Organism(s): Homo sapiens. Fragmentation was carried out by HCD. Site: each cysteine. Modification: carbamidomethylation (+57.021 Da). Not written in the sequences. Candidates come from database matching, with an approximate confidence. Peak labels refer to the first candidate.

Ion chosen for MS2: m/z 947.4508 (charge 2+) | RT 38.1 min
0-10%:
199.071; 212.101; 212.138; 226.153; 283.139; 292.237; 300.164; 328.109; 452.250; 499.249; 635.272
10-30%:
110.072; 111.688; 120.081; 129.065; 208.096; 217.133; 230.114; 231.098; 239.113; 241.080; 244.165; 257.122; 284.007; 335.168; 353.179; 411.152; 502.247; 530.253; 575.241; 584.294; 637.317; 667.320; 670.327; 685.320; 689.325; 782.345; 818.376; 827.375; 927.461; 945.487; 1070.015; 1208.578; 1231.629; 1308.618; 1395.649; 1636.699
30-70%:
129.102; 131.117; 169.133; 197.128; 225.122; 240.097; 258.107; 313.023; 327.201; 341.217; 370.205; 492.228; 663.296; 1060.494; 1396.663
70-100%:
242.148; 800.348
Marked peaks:
y4: 492.23
y6 +GN: 663.30
y7 +H: 800.35
y9 +LF: 1060.49
y11 +TF: 1308.62
y12 +S: 1395.65
b2 +LQ: 242.15
b3 +Q: 370.21
b4 +E: 499.25
y7-H2O: 782.35
y12-H2O 2+: 689.33
y14-NH3 2+: 818.38
b2-NH3: 225.12
b3-NH3: 353.18
int GNK: 300.16
immonium H: 110.07
immonium F: 120.08
Candidate sequences:
#1 LQQESTFLFHGNKTED, probability 0.99
PTMs: none; Molecular formula: C83H124N22O29; Theoretical neutral mass: 1892.8905 Da; Error: -1.8 ppm; Bond coverage: 8 of 15; Protein match: Nuclear pore complex protein Nup50 (NUP50, Q9UKX7); Taxon: Homo sapiens; Residues whose order the peaks leave open: L1-Q2, T6-F7, L8-F9, G11-N12, K13-D16